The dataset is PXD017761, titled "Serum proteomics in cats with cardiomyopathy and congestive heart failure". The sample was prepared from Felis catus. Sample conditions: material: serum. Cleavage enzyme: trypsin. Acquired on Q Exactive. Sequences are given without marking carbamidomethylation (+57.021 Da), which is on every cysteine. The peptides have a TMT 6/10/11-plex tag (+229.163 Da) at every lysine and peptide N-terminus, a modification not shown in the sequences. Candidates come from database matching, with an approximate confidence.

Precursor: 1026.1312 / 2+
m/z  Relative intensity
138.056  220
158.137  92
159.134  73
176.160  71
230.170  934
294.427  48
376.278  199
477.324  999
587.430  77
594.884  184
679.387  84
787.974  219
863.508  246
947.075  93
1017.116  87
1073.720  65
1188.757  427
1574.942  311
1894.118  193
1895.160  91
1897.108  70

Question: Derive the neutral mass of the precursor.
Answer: 2050.248 Da, the result of (m/z minus 1.00728) times 2.

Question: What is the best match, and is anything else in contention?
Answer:
1. KKEDALSDTK | 99%

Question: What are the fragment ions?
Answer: whole tag at 230.170; y1 at 376.278; y2 at 477.324; b1 at 587.430; y4 at 679.387; b8++ at 787.974; y6 at 863.508; b4 at 1188.757; b8 at 1574.942

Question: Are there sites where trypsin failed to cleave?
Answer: The peptide has 2, after K1 and K2.

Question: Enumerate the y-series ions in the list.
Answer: y1, y2, y4 and y6.

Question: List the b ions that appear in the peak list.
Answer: b1, b4 and b8.